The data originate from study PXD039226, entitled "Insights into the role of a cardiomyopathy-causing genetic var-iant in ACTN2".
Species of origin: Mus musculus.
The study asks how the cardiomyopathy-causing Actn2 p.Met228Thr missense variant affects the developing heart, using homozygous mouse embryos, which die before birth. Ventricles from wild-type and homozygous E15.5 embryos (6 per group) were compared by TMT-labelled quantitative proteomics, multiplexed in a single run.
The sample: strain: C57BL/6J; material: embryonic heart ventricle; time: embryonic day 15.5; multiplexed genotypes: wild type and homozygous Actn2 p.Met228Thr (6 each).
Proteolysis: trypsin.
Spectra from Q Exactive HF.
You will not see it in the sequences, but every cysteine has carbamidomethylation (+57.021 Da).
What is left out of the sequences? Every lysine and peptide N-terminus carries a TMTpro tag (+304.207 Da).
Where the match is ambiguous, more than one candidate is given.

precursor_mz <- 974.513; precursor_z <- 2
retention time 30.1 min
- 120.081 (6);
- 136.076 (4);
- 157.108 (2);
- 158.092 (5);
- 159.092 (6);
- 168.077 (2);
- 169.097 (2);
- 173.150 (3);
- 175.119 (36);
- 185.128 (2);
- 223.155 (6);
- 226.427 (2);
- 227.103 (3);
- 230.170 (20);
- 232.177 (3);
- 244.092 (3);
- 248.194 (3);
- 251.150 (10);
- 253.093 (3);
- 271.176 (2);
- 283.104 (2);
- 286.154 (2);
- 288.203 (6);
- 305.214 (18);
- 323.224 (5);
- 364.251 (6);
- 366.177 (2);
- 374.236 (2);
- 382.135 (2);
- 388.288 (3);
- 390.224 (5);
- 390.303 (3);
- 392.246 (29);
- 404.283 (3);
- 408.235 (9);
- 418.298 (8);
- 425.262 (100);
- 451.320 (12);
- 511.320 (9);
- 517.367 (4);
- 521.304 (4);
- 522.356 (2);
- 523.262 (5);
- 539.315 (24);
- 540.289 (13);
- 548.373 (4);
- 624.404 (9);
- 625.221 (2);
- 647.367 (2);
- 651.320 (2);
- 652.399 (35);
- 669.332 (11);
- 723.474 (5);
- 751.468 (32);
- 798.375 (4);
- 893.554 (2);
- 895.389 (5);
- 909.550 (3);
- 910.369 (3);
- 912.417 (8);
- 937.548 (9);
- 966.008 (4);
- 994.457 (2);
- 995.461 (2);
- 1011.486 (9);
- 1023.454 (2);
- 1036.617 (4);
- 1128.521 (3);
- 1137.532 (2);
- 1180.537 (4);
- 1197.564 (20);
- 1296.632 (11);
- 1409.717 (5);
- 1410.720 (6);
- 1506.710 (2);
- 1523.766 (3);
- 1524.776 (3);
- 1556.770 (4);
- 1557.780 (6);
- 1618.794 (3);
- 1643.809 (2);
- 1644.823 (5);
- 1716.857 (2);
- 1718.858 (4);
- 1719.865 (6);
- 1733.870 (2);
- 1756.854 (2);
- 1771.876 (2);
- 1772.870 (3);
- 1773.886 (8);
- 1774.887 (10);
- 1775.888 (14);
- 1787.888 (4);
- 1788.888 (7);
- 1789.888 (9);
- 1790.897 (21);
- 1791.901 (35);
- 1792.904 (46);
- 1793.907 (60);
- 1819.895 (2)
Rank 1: SFLVWVNEEDHLR [99%]
Mods: only the fixed ones
Calculated monoisotopic mass: 1947.0175 Da
Intensity explained: 58%
Bond coverage: 12 of 12
Source protein: Creatine kinase M-type (Ckm, P07310)
Residues: 224-236
Organism: Mus musculus
Neutral mass: 1947.011 Da
Residues the ladder does not order: none
Assignments: 425.262: y(3) | 175.119: y(1) | 652.399: b(3) | 751.468: b(4) | 392.246: b(1) | 539.315: b(2) | 1197.564: y(9) | 305.214: cleaved tag | 540.289: y(4) | 669.332: y(5) | 1296.632: y(10) | 251.150: internal HL | 511.320: a(2) | 1011.486: y(8) | 937.548: b(5) | 624.404: a(3) | 408.235: y(3)-NH3 | 912.417: y(7) | 288.203: y(2) | 1410.720: y(11) iso1 | 364.251: a(1) | 120.081: F immonium | 159.092: W immonium | 223.155: internal HL-CO | 523.262: y(4)-NH3 | 895.389: y(7)-NH3 | 1409.717: y(11) | 723.474: a(4) | 158.092: y(1)-NH3 | 521.304: b(2)-H2O | 1180.537: y(9)-NH3 | 798.375: y(6) | 1036.617: b(6) | 966.008: parent-NH3^2+ | 253.093: internal DH | 1524.776: b(10) iso1 | 1523.766: b(10) | 909.550: a(5) | 244.092: internal NE | 995.461: y(8)-NH3 iso1 | 157.108: y(1)-H2O | 1643.809: b(11)-NH3 | 994.457: y(8)-NH3 | 382.135: internal EDH | 366.177: internal DHL | 286.154: internal VW | 271.176: y(2)-NH3 | 651.320: y(5)-H2O